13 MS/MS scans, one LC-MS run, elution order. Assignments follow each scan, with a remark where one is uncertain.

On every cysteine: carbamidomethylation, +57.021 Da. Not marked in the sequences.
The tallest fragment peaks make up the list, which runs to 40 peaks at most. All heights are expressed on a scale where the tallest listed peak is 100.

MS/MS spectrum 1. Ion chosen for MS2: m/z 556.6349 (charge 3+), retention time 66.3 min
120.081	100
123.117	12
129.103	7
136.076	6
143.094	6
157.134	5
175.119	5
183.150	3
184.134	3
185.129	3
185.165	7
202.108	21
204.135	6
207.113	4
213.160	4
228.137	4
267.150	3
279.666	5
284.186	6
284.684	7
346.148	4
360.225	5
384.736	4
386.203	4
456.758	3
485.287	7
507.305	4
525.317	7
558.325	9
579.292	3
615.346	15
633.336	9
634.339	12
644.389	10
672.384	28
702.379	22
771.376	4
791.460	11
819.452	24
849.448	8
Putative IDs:
  RPIASFFFSGPTGVGK	near certain
Fragment assignments:
120.081 immonium F
129.103 y1-H2O+
157.134 int(IA-CO)
175.119 b3-H2O++
185.129 int(IA)
204.135 y2+
279.666 y6++
360.225 y4+
507.305 b5-H2O+
525.317 b5+
558.325 y6+
615.346 y7+
644.389 a6+
672.384 b6+
702.379 y8+
791.460 a7+
819.452 b7+
849.448 y9+

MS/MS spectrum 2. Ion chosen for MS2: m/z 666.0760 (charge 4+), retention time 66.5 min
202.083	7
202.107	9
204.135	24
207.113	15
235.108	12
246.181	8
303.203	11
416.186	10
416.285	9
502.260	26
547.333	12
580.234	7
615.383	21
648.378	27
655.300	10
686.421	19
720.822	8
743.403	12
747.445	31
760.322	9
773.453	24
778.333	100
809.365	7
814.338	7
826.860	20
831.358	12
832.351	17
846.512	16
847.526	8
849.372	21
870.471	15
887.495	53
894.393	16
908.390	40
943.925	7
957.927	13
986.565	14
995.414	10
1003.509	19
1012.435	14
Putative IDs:
  GYFEDRRPSSNMDPYVVTGMIVK	very likely
Fragment assignments:
246.181 y2+
547.333 y5+
648.378 y6+
655.300 b11++
720.822 b12++
747.445 y7+
778.333 b13++
826.860 b14++
846.512 y8+
908.390 b15++
957.927 b16++
Another precursor seems to contribute: YANSGSPTAYVNSAAQLVGK [z=3] - y2+ 204.135, b2+ 235.108, y3+ 303.203, y4+ 416.285, b6+ 580.234, y6+ 615.383, y7+ 686.421, y8+ 773.453, b9+ 849.372, y9+ 887.495, y10+ 986.565, b10+ 1012.435

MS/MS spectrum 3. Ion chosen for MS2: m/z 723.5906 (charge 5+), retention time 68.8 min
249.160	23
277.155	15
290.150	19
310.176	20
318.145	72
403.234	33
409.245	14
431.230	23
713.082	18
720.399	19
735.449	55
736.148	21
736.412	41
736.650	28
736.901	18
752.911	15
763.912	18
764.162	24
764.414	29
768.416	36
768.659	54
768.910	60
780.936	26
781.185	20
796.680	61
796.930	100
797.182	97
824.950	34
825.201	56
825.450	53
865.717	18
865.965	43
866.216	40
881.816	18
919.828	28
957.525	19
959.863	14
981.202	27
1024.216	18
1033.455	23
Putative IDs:
  GPYLLEALDTM(ox)KEPTRPTDKPLRLPLQDVYK	very likely
Fragment assignments:
290.150 a3+
310.176 y2+
318.145 b3+
403.234 a4+
409.245 y3+
431.230 b4+
713.082 y18+++
735.449 y12++
919.828 y23+++
957.525 y24+++
981.202 y25+++
1024.216 y26+++

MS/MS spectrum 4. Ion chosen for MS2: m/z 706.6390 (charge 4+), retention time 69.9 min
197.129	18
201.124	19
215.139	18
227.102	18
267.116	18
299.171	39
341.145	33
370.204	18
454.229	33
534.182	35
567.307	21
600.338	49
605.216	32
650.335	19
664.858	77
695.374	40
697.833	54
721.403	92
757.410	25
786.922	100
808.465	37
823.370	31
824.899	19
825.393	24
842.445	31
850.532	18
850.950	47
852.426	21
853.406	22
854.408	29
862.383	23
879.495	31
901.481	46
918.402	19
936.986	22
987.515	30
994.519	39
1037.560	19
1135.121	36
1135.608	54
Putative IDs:
  ANIAGKPVVTATQMLESMIKNPRPTR	very likely
Fragment assignments:
197.129 int(PV)
201.124 int(VT)
299.171 b3+
370.204 b4+
600.338 y10++
664.858 y11++
695.374 b20+++
721.403 y12++
786.922 y13++
842.445 y23+++
850.950 y14++
901.481 y15++
936.986 y16++
987.515 y17++
1135.121 y20++

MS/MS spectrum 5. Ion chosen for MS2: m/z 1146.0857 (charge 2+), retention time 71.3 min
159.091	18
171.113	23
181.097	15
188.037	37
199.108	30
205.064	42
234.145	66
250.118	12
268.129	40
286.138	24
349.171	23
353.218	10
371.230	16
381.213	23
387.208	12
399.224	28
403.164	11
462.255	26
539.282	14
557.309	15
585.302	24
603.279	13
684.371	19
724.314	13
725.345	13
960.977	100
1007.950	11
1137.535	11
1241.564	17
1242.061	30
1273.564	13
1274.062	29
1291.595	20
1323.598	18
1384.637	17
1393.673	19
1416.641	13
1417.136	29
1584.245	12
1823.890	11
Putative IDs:
  LIGSPPGYIGYNEGGQLTEAVR	toss-up
Fragment assignments:
353.218 b4-H2O+
371.230 b4+
557.309 y5-H2O+
960.977 y18++
1393.673 y13+
1823.890 y17+

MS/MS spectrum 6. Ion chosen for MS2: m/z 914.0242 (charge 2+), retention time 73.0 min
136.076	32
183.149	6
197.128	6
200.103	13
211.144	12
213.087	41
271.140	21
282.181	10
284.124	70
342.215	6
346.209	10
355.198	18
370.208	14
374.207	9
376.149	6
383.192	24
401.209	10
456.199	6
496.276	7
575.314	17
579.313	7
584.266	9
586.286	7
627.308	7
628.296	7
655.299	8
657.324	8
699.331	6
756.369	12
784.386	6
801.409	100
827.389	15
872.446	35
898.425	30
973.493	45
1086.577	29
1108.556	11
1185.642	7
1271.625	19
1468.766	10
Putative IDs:
  VTVVGAAGGIGQPM(ox)SLLLK	toss-up
Fragment assignments:
282.181 b3-H2O+

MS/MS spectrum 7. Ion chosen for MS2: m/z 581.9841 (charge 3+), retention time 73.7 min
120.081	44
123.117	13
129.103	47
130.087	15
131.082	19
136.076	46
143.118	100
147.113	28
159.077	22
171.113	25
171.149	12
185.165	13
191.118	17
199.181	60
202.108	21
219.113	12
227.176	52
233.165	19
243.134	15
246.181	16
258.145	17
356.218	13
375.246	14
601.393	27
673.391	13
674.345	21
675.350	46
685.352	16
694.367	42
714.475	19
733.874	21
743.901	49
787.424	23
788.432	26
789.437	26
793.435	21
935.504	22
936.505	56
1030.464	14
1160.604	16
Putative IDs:
  GLGDKLSDDEIELLVK	very likely
Fragment assignments:
129.103 y1-H2O+
130.087 y1-NH3+
143.118 a2+
147.113 y1+
171.113 b2+
246.181 y2+
356.218 int(IEL)
601.393 y5+
714.475 y6+
787.424 y14++
1030.464 b10+
1160.604 y10+

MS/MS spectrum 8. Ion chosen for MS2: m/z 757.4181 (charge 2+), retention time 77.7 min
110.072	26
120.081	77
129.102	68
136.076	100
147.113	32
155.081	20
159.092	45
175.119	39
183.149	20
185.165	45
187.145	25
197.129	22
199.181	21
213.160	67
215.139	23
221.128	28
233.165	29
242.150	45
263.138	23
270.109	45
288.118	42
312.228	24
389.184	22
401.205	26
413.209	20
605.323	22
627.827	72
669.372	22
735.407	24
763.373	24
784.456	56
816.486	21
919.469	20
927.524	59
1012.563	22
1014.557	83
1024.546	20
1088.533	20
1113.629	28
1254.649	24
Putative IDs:
  IQM(ox)LDLPGIIEGAK	very likely
Fragment assignments:
129.102 y1-H2O+
147.113 y1+
242.150 b2+
389.184 b3+
784.456 y8+
1012.563 y10+
Another precursor seems to contribute: GTELVSPADLLATAR [z=2] - y1+ 175.119, b3+ 288.118, b4+ 401.205, y9+ 927.524, y10+ 1014.557, y11+ 1113.629

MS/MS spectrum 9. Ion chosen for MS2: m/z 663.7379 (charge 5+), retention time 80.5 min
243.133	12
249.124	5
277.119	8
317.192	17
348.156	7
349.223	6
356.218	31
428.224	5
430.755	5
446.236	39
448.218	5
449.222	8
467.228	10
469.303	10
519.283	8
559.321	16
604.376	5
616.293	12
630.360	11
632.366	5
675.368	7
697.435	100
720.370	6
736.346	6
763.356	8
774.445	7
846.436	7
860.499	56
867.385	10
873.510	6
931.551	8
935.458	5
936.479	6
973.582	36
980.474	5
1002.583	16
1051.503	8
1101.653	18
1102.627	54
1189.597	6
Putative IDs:
  KASVDDFPMVVHLVSDEKEQLTSEALEAAR	very likely
Fragment assignments:
317.192 y3+
428.224 y4-H2O+
446.236 y4+
559.321 y5+
616.293 b6+
630.360 y6+
720.370 b13++
763.356 b7+
846.436 y8+
935.458 b17++
1189.597 b11+

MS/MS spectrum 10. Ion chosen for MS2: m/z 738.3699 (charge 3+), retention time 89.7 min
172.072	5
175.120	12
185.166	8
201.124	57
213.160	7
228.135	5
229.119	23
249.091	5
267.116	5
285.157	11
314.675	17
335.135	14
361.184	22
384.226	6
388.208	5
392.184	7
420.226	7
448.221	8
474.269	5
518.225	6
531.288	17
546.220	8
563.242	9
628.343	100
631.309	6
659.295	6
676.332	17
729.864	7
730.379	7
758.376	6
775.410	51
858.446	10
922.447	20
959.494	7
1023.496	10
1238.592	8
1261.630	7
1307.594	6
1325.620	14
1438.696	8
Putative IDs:
  DLYGNIVLSGGTTM(ox)FPGIGER	near certain
Fragment assignments:
172.072 int(GN)
175.120 y1+
185.166 int(IV-CO)
201.124 a2+
213.160 int(IV)
228.135 int(NI)
229.119 b2+
249.091 int(TM(ox))
285.157 int(GNI)
314.675 y6++
335.135 int(YGN)
361.184 y3+
384.226 int(GNIV)
388.208 y7++
392.184 b3+
448.221 int(LYGN)
474.269 y4+
531.288 y5+
546.220 b5-NH3+
563.242 b5+
628.343 y6+
676.332 b6+
758.376 b7-NH3+
775.410 b7+
858.446 y8-CH4SO+
922.447 y8+
959.494 y9-CH4SO+
1023.496 y9+
1238.592 y12+
1261.630 y13-CH4SO+
1325.620 y13+
1438.696 b14+

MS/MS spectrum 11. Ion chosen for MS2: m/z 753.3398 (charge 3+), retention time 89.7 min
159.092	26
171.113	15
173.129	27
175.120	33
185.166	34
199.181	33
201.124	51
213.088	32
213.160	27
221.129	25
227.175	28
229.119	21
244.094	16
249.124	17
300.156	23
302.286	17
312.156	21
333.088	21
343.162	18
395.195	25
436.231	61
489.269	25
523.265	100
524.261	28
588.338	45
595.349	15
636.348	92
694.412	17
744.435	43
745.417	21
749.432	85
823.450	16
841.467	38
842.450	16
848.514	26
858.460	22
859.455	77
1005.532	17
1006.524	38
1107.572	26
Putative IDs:
  DGCLNFTDENDEVLISGFGR	very likely
Fragment assignments:
175.120 y1+
333.088 b3+
436.231 y4+
523.265 y5+
636.348 y6+
749.432 y7+

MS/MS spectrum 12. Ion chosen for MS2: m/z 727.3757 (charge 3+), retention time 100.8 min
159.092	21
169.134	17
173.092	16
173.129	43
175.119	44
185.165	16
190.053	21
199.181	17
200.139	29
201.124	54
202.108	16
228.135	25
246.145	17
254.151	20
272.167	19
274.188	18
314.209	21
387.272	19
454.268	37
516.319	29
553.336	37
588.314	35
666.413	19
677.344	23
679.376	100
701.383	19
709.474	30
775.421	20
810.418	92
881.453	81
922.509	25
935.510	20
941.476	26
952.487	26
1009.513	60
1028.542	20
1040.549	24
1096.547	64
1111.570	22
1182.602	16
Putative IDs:
  VSGPLVIAESMSGAAMYELVR	near certain
Fragment assignments:
175.119 y1+
274.188 y2+
387.272 y3+
454.268 b5+
516.319 y4+
553.336 b6+
666.413 b7+
679.376 y5+
810.418 y6+
881.453 y7+
935.510 b10-H2O+
952.487 y8+
1009.513 y9+
1096.547 y10+

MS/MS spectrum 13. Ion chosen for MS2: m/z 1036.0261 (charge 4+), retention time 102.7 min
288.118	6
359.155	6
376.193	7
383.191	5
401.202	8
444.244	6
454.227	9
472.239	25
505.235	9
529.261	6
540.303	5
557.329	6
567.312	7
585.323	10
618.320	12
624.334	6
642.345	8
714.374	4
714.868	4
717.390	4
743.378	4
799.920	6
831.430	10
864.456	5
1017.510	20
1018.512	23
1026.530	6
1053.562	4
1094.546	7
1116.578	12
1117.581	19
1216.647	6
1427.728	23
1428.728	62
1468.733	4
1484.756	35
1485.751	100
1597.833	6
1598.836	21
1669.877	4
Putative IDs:
  NGSITQLPILTM(ox)PNDDITHPIPDLTGYITEGQIYLDR	toss-up
Fragment assignments:
714.374 b7+
864.456 y7+
1094.546 y9+
1427.728 y12+
1428.728 y25++
Another precursor seems to contribute: ALTDALGPDVVWNVLENSR [z=2] - y3+ 376.193, b4+ 401.202, b5+ 472.239, y4+ 505.235, b6+ 585.323, y5+ 618.320, b7+ 642.345, y6+ 717.390, y7+ 831.430, y8+ 1017.510, y9+ 1116.578, y13+ 1484.756, y14+ 1597.833

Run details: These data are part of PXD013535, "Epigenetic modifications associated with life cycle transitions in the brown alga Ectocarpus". The sample was obtained from Ectocarpus siliculosus. Experimental condition: strain: Ec32; material: histones from isolated nuclei; extract: acid-extracted histones, SDS-PAGE gel band, protease digest. Protein cleavage by trypsin. These are HCD spectra acquired on Q Exactive HF-X.